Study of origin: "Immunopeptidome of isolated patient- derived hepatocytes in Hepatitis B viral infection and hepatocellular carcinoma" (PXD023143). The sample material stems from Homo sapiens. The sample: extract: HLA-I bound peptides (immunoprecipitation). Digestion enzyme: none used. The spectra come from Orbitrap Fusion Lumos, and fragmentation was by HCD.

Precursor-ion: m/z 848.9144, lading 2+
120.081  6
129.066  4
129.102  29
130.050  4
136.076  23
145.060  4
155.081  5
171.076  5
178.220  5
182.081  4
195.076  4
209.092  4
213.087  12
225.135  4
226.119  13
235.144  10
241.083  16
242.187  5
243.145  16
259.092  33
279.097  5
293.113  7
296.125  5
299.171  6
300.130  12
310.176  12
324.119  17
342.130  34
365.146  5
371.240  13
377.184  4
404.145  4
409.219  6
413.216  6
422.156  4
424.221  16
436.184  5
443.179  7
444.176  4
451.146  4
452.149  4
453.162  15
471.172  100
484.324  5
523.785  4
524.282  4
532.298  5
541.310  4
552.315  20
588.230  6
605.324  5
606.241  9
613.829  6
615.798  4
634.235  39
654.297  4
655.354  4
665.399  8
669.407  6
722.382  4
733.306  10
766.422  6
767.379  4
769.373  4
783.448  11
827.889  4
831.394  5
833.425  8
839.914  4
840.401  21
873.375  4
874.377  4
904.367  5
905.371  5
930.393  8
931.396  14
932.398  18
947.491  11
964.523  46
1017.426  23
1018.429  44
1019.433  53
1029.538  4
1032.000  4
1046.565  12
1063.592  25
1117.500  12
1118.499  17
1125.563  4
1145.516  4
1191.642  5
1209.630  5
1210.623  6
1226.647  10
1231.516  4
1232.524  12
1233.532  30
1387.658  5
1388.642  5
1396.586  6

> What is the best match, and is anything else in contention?
#1 (-17.03)-QTEEYVNGQLKNKY (confidence 99%)

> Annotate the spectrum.
y1+ +Y at 182.081, y2+ +K at 310.176, y3+ +N at 424.221, y4+ +K at 552.315, y5+ +L at 665.399, y8+ +NGQ at 964.523, y9+ +V at 1063.592, y9++ at 532.298, y10+ +Y at 1226.647, y10++ at 613.829, b2+ +(-17.03)-QT at 213.087, b3+ +E at 342.130, b4+ +E at 471.172, b5+ +Y at 634.235, b6+ +V at 733.306, b8+ +NG at 904.367, b10+ +QL at 1145.516, b12+ +KN at 1387.658, y8-NH3+ at 947.491, y9-NH3+ at 1046.565, y9-NH3++ at 523.785, y10-NH3+ at 1209.630, b2-H2O+ at 195.076, b3-H2O+ at 324.119, b4-H2O+ at 453.162, a4+ at 443.179, a5+ at 606.241, p-H2O++ at 839.914, p-NH3++ at 840.401, internal EE-H2O at 241.083, internal LK at 242.187, internal KN at 243.145, internal EE at 259.092, internal EY at 293.113, internal GQL at 299.171, internal NGQ at 300.130, internal KNK at 371.240, internal YVN at 377.184, internal EEY-H2O at 404.145, internal NGQL at 413.216, internal EEY at 422.156, internal LKNK at 484.324, Imm-Y at 136.076, y9-NH3++ isotope at 524.282, b8+ isotope at 905.371, y10-NH3+ isotope at 1210.623

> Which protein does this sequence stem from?
U6 snRNA-associated Sm-like protein LSm6 (LSM6, P62312), residues 47 to 60.

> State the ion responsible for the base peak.
m/z 471.172 is labelled b4+, which refers to the first 4 residues (QTEE), charge 1+.

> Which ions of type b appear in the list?
b2, b3, b4, b5, b6, b8, b10 and b12.